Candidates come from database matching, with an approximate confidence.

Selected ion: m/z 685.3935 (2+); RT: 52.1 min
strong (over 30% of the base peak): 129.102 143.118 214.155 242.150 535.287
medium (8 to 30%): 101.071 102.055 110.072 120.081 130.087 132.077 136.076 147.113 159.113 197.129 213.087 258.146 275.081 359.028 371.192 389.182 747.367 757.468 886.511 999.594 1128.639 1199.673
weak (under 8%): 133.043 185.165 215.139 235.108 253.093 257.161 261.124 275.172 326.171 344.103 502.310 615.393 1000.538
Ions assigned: 101.071 [Imm-Q], 102.055 [Imm-E], 129.102 [y1-18], 130.087 [y1-17], 143.118 [a1], 147.113 [y1], 214.155 [a2], 242.150 [b2], 371.192 [b3], 502.310 [y4], 615.393 [y5], 757.468 [y7], 886.511 [y8], 999.594 [y9], 1128.639 [y10], 1199.673 [y11]
Best hit: [Carbamidomethyl]-LAELEAALQRAK
Est. probability: 0.80

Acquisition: Origin (species): Mus musculus. The sample: fraction: SAX fraction pH 3. enzyme=trypsin. Peptides were fragmented with HCD.